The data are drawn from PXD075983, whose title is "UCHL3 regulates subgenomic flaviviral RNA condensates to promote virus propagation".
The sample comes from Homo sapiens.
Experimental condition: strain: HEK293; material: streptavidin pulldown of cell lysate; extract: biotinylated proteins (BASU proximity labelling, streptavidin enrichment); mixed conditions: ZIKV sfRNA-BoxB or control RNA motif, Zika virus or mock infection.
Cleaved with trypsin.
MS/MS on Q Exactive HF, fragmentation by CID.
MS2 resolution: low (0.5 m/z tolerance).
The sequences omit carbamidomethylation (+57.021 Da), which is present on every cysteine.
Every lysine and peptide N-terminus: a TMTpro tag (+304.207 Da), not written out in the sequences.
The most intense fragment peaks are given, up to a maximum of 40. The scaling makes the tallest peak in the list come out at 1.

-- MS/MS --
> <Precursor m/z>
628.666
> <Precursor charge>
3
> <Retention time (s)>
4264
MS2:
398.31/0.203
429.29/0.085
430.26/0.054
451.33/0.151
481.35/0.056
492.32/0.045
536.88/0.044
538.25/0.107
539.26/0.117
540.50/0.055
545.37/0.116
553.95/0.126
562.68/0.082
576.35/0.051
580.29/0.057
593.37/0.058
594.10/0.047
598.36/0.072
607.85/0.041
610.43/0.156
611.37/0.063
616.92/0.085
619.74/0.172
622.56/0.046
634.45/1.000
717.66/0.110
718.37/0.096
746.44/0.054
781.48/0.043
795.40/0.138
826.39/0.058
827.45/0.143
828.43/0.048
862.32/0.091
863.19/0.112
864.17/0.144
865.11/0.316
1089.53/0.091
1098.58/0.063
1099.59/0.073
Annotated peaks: y4^2 = 398.31, y1 = 451.33, b6^2 = 481.35, b2 = 539.26, b7^2 = 545.37, y7^2 = 576.35, y2-18 = 593.37, b10^2 = 717.66, y4 = 795.40, b7 = 1089.53
Suggested sequence: SM[Oxidation]PPLDQPSCK
Confidence in the match: 0.99
Other possibilities: none
Modified residues: oxidation on M2 | Elemental formula: C68[13C]14H136N16[15N]4O25S2 | Monoisotopic mass: 1882.9778 Da | Protein: Endophilin-A2 (SH3GL1, Q99961) | Residues: 302-312 | Taxon: Homo sapiens | Measured neutral mass: 1882.976 Da